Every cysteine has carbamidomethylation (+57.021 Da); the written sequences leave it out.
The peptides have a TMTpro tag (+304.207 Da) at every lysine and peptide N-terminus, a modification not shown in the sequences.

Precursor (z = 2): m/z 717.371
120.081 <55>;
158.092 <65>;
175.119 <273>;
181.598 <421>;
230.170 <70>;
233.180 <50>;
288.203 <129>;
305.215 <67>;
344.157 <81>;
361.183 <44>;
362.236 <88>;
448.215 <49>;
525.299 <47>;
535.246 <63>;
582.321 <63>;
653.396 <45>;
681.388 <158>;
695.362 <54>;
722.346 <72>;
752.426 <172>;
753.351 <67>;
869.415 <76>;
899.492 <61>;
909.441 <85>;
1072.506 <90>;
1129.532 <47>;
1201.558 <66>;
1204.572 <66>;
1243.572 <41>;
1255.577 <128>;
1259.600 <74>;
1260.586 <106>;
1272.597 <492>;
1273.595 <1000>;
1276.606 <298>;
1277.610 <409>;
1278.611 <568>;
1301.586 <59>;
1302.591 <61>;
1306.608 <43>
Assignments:
| m/z | ion |
|---|---|
| 120.081 | immonium F |
| 158.092 | y1-NH3 |
| 175.119 | y1 |
| 305.215 | intact tag |
| 344.157 | y3-NH3 |
| 361.183 | y3 |
| 362.236 | b1 |
| 448.215 | y4 |
| 525.299 | b2 |
| 535.246 | y5 |
| 582.321 | b3 |
| 653.396 | a4 |
| 681.388 | b4 |
| 752.426 | b5 |
| 753.351 | y7 |
| 899.492 | b6 |
| 909.441 | y9 |
| 1072.506 | y10 |
Matches:
  GYGVAFSSGER	confident
Mods: only the fixed ones | Chemical formula: C57[13C]7H97N15[15N]2O20 | Calculated monoisotopic mass: 1432.7271 Da | Matched intensity: 27% | Backbone bonds with an ion: 9 of 10 | Protein: Cytochrome P450 (Cyp2a5, Q91X75) | Residues: 113-123 | Residues the ladder does not order: G9-E10

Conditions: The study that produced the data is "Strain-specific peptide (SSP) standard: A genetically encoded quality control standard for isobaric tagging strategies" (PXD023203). In terms of species, the sample is from Mus musculus. The sample: material: liver; mixed channels: liver from 8 mouse strains (129S1/SvImJ, A/J, C57BL/6J, CAST/EiJ, NOD/ShiLtJ, NZO/HlLtJ, PWK/PhJ, WSB/EiJ). The digestion used trypsin. Acquisition: HCD on Orbitrap Eclipse.